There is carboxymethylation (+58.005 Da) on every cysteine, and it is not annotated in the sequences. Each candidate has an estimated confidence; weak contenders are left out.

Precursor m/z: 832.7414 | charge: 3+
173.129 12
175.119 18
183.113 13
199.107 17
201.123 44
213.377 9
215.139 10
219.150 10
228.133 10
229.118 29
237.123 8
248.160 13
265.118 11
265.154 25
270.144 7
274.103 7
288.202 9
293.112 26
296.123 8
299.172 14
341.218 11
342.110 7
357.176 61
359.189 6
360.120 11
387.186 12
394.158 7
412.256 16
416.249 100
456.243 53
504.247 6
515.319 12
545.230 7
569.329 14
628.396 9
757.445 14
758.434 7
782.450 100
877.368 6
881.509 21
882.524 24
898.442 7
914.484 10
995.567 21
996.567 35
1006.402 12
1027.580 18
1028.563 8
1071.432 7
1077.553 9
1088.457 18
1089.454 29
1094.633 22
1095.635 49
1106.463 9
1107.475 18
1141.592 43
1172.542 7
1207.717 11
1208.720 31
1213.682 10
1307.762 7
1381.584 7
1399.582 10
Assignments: 248.160 -> y2; 416.249 -> y4; 515.319 -> y5; 628.396 -> y6; 757.445 -> y7; 1027.580 -> y10; 1213.682 -> y12; 898.442 -> y18(2+); 229.118 -> b2; 201.123 -> a2; 270.144 -> PAT internal; 342.110 -> PTC-18 internal; 360.120 -> PTC internal
Peptide candidates: {"LDPTCLGMADHASVGNVEIVPATK": "very likely, 90%"}
PTMs: only the fixed ones | Molecular formula: C106H174N28O37S2 | Calculated monoisotopic mass: 2495.2036 Da | Mass error: -0.5 ppm | Intensity explained: 23% | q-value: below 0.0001 | Order taken from the database: L1-D2, P3-L6, G7-A12, S13-V14, G15-V17, P21-A22, T23-K24
Further peaks fit a co-eluting peptide: DIQVIVNVPPTIQAR (2+), giving 175.119 -> y1; 357.176 -> b3; 456.243 -> b4; 569.329 -> b5; 782.450 -> y7; 881.509 -> b8; 995.567 -> y9; 1094.633 -> y10; 1207.717 -> y11

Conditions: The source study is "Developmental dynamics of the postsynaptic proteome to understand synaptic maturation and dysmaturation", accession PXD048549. Species listed for the study: Callithrix jacchus and Mus musculus. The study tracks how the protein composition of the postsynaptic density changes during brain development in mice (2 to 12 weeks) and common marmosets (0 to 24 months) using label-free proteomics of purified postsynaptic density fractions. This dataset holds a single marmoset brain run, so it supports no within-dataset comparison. Sample conditions: health: normal; time: adult; extract: postsynaptic density fraction. Digestion: trypsin. The instrument in this experiment was Q Exactive HF-X; ions were fragmented by HCD.